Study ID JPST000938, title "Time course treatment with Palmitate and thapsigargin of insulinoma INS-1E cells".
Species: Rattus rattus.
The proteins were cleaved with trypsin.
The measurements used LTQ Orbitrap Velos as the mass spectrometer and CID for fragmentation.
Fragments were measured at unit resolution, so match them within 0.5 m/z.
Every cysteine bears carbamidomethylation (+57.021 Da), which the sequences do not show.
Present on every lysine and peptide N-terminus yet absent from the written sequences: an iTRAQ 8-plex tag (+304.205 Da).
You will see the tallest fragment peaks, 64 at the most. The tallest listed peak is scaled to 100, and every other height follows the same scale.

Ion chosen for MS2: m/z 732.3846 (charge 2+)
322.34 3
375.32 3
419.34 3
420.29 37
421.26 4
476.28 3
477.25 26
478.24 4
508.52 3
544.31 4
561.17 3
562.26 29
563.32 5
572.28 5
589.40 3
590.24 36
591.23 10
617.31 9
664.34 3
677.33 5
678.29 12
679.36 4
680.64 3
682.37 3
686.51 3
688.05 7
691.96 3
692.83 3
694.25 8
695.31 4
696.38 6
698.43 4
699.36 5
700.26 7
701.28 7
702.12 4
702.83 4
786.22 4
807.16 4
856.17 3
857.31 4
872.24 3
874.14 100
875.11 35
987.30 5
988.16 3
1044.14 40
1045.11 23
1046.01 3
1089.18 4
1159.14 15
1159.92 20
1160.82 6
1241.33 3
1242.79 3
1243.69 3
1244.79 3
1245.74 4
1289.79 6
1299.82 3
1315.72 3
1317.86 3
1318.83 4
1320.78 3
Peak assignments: 375.32 is y3, 420.29 is b1, 421.26 is b1 iso1, 477.25 is b2, 478.24 is b2 iso1, 562.26 is a3, 572.28 is b3-H2O, 590.24 is b3, 678.29 is y6, 679.36 is y6 iso1, 857.31 is y8-NH3, 874.14 is y8, 875.11 is y8 iso1, 1044.14 is y10, 1045.11 is y10 iso1, 1289.79 is b10
Proposed sequence: DGIPVSSEAER
Match confidence: near certain
Formula: C54[13C]7H102N17[15N]O23
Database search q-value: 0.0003
Protein: Endoplasmic reticulum-Golgi intermediate compartment protein (Ergic3, D3ZU83)